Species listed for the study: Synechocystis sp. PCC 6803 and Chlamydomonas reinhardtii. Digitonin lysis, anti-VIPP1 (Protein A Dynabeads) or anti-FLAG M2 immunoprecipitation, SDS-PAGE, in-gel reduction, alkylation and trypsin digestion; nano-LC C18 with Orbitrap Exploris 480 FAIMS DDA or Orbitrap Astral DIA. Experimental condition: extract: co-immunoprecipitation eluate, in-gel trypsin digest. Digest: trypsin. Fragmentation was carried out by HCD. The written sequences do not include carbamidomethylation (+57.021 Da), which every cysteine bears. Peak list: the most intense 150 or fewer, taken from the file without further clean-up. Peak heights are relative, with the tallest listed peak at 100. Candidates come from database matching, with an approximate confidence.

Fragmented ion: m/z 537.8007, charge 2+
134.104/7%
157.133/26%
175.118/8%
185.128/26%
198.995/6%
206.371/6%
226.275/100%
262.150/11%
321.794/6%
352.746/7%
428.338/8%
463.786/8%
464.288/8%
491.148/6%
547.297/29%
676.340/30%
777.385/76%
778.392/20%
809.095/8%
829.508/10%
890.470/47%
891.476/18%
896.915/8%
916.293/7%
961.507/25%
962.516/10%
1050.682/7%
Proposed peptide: LAITEWVSR
Probability: 99%
Modifications: none
Calculated mass: 1073.5869 Da
Error: -0.1 ppm
Intensity explained: 62%
Taxon: Chlamydomonas reinhardtii
Fragment annotation: 157.133 = a2, 175.118 = y1, 185.128 = b2, 262.150 = y2, 547.297 = y4, 676.340 = y5, 777.385 = y6, 778.392 = y6 iso1, 890.470 = y7, 891.476 = y7 iso1, 961.507 = y8, 962.516 = y8 iso1